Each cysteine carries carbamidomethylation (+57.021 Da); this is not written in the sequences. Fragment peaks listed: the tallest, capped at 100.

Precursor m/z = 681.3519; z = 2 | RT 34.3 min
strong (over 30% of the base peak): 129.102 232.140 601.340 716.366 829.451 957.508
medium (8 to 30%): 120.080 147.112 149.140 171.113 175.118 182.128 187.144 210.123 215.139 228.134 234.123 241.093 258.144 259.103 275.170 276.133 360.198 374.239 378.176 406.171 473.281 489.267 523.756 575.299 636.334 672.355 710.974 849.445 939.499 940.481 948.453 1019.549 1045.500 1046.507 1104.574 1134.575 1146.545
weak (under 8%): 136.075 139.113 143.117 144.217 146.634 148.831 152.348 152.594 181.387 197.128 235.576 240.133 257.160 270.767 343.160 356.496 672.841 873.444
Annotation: 147.112 is y1 +K, 275.170 is y2 +Q, 374.239 is y3 +V, 489.267 is y4 +D, 636.334 is y5 +F, 849.445 is y7 +NV, 1019.549 is y9 +GI, 1134.575 is y10 +D, 228.134 is b2 +(+42.01)-GK, 343.160 is b3 +D, 873.444 is b8, 129.102 is y1-H2O, 257.160 is y2-H2O, 258.144 is y2-NH3, 210.123 is b2-H2O, 672.355 is precursor-H2O++, 672.841 is precursor-NH3++, 120.080 is imm F
Peptide matches:
1. (+42.01)-GKDGINVFDVQK (85%)
2. other (15%)
Mods: acetylation on the N-terminus
Formula: C60H96N16O20
Monoisotopic mass: 1360.6987 Da
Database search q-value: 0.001
From protein: Porin (Fjoh_1779, A5FJ03)
Location: 33-44
Organism: Flavobacterium johnsoniae
Measured neutral mass: 1360.689 Da

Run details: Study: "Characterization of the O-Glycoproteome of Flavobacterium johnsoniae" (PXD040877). The sample was prepared from Flavobacterium johnsoniae UW101. Experimental condition: strain: UW101; extract: SDS-PAGE gel bands, trypsin digest. Digestion enzyme: trypsin. Mass spectrometer: Orbitrap Fusion Lumos.